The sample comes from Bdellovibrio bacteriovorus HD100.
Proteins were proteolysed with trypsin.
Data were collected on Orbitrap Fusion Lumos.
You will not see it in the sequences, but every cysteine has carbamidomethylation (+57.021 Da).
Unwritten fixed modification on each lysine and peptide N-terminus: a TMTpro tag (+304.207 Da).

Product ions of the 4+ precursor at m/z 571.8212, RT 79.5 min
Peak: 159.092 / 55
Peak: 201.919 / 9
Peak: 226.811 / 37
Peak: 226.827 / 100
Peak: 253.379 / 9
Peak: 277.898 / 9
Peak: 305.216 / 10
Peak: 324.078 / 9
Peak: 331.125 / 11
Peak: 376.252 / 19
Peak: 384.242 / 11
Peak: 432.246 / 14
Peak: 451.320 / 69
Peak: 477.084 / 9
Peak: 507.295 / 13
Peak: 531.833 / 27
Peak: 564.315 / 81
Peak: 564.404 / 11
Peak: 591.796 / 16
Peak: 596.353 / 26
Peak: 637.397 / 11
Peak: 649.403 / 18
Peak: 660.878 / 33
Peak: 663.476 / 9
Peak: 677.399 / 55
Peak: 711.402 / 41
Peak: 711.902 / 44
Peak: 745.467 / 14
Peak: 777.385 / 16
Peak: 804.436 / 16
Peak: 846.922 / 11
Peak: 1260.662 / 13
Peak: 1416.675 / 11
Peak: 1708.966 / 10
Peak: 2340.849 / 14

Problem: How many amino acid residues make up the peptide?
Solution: A total of 14 residues.

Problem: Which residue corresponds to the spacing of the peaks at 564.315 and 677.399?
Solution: Taking the difference yields 113.084, in agreement with leucine or isoleucine (L/I), residue mass 113.084.

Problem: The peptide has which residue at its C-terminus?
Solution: Lysine, symbol K.

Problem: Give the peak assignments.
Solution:
  451.320 y1
  564.404 y2
  531.833 y6^2
  596.353 y7^2
  660.878 y8^2
  711.402 y9^2
  804.436 y10^2
  376.252 b1
  507.295 b2
  564.315 b3
  677.399 b4
  649.403 a4
  159.092 imm W
  305.216 cleaved tag
  711.902 y9^2 M+1

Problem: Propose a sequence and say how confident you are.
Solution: AMGIWTEEVRNEIK [0.99]